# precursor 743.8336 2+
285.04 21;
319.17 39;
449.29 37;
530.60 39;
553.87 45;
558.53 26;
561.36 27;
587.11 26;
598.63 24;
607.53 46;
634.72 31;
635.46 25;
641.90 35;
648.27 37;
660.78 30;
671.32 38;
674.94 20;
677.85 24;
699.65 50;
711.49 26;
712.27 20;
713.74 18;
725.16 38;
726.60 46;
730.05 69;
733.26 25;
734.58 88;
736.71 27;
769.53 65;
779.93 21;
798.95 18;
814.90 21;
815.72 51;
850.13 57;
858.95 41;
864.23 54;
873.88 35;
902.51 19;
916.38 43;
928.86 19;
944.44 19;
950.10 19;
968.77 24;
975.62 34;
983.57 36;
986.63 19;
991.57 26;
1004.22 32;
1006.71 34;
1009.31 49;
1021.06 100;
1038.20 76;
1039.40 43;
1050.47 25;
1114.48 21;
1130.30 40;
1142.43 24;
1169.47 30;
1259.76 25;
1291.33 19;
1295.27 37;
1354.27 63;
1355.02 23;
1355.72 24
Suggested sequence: WVYPSEQMFWN (highly likely)
Mods: none | Chemical formula: C72H91N15O18S | Calculated monoisotopic mass: 1485.6387 Da | Explained intensity: 15% | Bonds covered: 4 of 10 | Species: Homo sapiens | Neutral mass: 1485.653 Da
Fragment ions:
285.04 21 "unknown";
319.17 39 "y2";
449.29 37 "b3";
530.60 39 "unknown";
553.87 45 "unknown";
558.53 26 "unknown";
561.36 27 "unknown";
587.11 26 "unknown";
598.63 24 "unknown";
607.53 46 "unknown";
634.72 31 "unknown";
635.46 25 "unknown";
641.90 35 "unknown";
648.27 37 "unknown";
660.78 30 "unknown";
671.32 38 "unknown";
674.94 20 "unknown";
677.85 24 "unknown";
699.65 50 "unknown";
711.49 26 "unknown";
712.27 20 "unknown";
713.74 18 "unknown";
725.16 38 "y5";
726.60 46 "unknown";
730.05 69 "unknown";
733.26 25 "unknown";
734.58 88 "precursor-H2O^2";
736.71 27 "unknown";
769.53 65 "unknown";
779.93 21 "unknown";
798.95 18 "unknown";
814.90 21 "unknown";
815.72 51 "unknown";
850.13 57 "unknown";
858.95 41 "unknown";
864.23 54 "unknown";
873.88 35 "unknown";
902.51 19 "unknown";
916.38 43 "unknown";
928.86 19 "unknown";
944.44 19 "unknown";
950.10 19 "unknown";
968.77 24 "unknown";
975.62 34 "unknown";
983.57 36 "unknown";
986.63 19 "unknown";
991.57 26 "unknown";
1004.22 32 "unknown";
1006.71 34 "unknown";
1009.31 49 "unknown";
1021.06 100 "unknown";
1038.20 76 "y8";
1039.40 43 "unknown";
1050.47 25 "unknown";
1114.48 21 "unknown";
1130.30 40 "unknown";
1142.43 24 "unknown";
1169.47 30 "unknown";
1259.76 25 "unknown";
1291.33 19 "unknown";
1295.27 37 "unknown";
1354.27 63 "b10";
1355.02 23 "unknown";
1355.72 24 "unknown"

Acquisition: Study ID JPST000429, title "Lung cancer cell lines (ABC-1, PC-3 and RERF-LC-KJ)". Sample species: Homo sapiens. Digestion: trypsin. Acquisition details: instrument LTQ Orbitrap, fragmentation CID. The fragment scans are low resolution (about ±0.5 m/z).